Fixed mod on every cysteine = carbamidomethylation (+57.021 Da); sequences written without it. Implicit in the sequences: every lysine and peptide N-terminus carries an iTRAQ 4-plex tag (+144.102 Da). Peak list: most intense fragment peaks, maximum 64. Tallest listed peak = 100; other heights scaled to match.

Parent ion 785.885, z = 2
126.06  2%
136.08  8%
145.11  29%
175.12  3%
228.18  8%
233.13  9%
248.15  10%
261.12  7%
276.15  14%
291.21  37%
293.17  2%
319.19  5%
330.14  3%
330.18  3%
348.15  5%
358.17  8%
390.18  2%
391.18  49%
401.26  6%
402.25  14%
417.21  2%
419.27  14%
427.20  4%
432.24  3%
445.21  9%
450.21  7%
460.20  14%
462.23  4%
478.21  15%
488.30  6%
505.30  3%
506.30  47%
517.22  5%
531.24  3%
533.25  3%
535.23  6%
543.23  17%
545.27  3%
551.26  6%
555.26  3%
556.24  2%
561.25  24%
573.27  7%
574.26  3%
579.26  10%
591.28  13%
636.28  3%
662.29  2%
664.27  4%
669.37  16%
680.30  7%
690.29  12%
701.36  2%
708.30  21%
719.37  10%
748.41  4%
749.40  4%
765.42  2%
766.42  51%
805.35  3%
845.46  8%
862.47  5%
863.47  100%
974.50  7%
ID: MDSTEPPYSQK 0.99
Mods: only the fixed ones; Theoretical neutral mass: 1569.7588 Da; Protein: Elongation factor 1-alpha 1 (Eef1a1, P10126); Protein positions: 155-165; Order taken from the database: none
Fragment matches: 136.08 [immonium Y]; 145.11 [whole tag]; 233.13 [internal PY-28]; 248.15 [a1]; 261.12 [internal PY]; 276.15 [b1]; 291.21 [y1]; 330.14 [internal PYS-18]; 348.15 [internal PYS]; 358.17 [internal PPY]; 391.18 [b2]; 401.26 [y2-18]; 402.25 [y2-17]; 419.27 [y2]; 432.24 [y6(2+)]; 445.21 [internal PPYS]; 450.21 [a3]; 460.20 [b3-18]; 478.21 [b3]; 488.30 [y3-18]; 506.30 [y3]; 551.26 [a4]; 561.25 [b4-18]; 573.27 [internal PPYSQ]; 579.26 [b4]; 669.37 [y4]; 680.30 [a5]; 690.29 [b5-18]; 708.30 [b5]; 748.41 [y5-18]; 749.40 [y5-17]; 766.42 [y5]; 805.35 [b6]; 845.46 [y6-18]; 863.47 [y6]; 974.50 [y7-18]

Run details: In terms of species, the sample is from Mus musculus. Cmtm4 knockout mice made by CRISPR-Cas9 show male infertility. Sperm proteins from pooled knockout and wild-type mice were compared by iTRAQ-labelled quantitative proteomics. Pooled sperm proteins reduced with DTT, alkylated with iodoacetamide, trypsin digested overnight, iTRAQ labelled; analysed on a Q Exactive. The protease here was trypsin. These spectra were measured on Q Exactive.